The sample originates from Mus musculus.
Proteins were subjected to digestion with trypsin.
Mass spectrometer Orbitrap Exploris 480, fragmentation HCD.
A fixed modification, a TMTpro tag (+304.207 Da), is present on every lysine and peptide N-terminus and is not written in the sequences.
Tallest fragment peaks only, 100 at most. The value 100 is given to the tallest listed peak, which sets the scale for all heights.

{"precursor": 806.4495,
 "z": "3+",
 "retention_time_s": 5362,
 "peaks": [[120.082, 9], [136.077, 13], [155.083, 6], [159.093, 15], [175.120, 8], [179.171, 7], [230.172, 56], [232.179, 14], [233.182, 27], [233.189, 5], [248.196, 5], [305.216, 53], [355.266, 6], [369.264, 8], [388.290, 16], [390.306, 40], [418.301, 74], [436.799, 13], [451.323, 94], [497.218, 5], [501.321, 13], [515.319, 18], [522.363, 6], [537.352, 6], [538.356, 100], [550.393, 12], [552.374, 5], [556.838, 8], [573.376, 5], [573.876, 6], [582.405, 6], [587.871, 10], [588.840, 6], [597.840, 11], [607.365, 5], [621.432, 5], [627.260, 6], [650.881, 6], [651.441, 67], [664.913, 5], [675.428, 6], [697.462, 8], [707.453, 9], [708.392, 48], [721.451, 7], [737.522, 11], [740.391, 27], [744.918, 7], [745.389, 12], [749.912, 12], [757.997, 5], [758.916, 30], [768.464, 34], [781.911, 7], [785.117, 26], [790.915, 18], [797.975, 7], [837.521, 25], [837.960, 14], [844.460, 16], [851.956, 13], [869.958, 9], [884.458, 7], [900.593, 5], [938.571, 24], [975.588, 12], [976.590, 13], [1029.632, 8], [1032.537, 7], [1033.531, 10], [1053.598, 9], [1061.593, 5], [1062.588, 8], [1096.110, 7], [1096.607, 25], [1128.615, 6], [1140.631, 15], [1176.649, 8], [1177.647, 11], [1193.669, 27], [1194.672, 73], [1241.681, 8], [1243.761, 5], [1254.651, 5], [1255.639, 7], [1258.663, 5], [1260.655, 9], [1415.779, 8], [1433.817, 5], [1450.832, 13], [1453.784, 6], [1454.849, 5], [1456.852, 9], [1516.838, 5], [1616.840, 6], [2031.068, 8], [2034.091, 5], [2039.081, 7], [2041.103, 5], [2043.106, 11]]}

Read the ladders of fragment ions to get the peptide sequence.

Precursor m/z 806.4495, charge 3+, neutral mass 2416.327 Da.

We read the y series from the C-terminus, starting from water plus a proton (19.018):
y1 451.323: +432.305 = K(+304.21)
y2 538.356: +87.033 = S
y3 651.441: +113.085 = L/I
y4 837.521: +186.080 = W
y5 938.571: +101.050 = T
y6 1053.598: +115.027 = D
y7 1140.631: +87.033 = S
y8 1241.681: +101.050 = T
Whole peptide (MH+) minus the last y ion: 1175.65 = an unassigned stretch

b ions, from the N-terminus, starting at a proton (1.007):
b1 737.522: +736.515 = K(+304.21) with the terminal +304.21
b2 900.593: +163.071 = Y
b3 1029.632: +129.039 = E

Across the two ladders, b 1029.632 to the complement of y 1241.681: 147.03 = M(+15.99)

The peptide matched here is KYEM[Oxidation]TSDTWLSK; its mass is calculated as 2416.313 Da. Note that the steps do not separate L from I.

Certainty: 99%
Fragment assignments: {"136.077": "imm. Y", "159.093": "imm. W", "305.216": "intact tag", "369.264": "b(1)++", "451.323": "y(1)+", "515.319": "b(3)++", "538.356": "y(2)+", "588.840": "b(4)++", "651.441": "y(3)+", "737.522": "b(1)+", "740.391": "b(7)++", "781.911": "b(8)-H2O++", "785.117": "parent-CH4SO+++", "790.915": "b(8)++", "837.521": "y(4)+", "900.593": "b(2)+", "938.571": "y(5)+", "1029.632": "b(3)+", "1053.598": "y(6)+", "1140.631": "y(7)+", "1241.681": "y(8)+", "1415.779": "b(7)-CH4SO+"}